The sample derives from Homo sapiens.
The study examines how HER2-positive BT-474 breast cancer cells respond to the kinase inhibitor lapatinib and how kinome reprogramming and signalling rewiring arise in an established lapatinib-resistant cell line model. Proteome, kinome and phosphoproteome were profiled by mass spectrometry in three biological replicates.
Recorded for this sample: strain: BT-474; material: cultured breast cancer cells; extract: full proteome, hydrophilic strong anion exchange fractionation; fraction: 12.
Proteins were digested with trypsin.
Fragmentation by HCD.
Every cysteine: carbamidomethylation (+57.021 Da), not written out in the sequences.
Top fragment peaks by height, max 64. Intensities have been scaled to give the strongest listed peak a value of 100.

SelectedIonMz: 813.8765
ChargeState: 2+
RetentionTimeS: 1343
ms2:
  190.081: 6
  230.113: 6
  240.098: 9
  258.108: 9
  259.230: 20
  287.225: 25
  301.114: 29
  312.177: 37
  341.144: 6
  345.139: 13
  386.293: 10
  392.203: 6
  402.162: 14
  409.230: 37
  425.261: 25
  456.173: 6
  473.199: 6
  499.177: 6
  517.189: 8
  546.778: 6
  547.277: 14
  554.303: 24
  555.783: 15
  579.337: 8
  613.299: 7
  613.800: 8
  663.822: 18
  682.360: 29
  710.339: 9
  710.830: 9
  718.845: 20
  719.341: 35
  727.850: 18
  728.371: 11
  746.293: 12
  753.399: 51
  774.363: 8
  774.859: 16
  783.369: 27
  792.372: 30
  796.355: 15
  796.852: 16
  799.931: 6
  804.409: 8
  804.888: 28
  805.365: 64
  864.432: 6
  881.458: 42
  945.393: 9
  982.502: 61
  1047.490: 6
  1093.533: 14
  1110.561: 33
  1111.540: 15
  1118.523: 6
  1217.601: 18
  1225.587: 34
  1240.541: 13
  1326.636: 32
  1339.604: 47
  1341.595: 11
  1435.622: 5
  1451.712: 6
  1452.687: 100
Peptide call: (+43.01)-EQTDQTQAQELHR
Est. probability: 0.99
Modified residues: carbamylation on the N-terminus
Elemental formula: C64H103N23O27
Calculated monoisotopic mass: 1625.7394 Da
Intensity explained: 57%
Bonds covered: 11 of 12
Protein match: 12S rRNA N(4)-cytidine methyltransferase METTL15 (METTL15, A6NJ78)
Location: 47-59
Observed mass: 1625.738 Da
Order not fixed by the main ion series: H12-R13
Fragment assignments:
int(QT)	230.11
int(QE-H2O)	240.10
int(QE)	258.11
b2	301.11
y2	312.18
int(QTD)	345.14
b3	402.16
y3	425.26
int(QTDQ)	473.20
b4-H2O	499.18
b4	517.19
y9-H2O(2+)	546.78
y9-NH3(2+)	547.28
y4	554.30
y9(2+)	555.78
y10(2+)	613.30
y10(2+) iso1	613.80
y11(2+)	663.82
y5	682.36
y12-H2O(2+)	718.85
y12-NH3(2+)	719.34
y12(2+)	727.85
b6	746.29
y6	753.40
precursor-NH3(2+)	805.37
y7-NH3	864.43
y7	881.46
b8	945.39
y8	982.50
y9-NH3	1093.53
y9	1110.56
y10	1225.59
y11	1326.64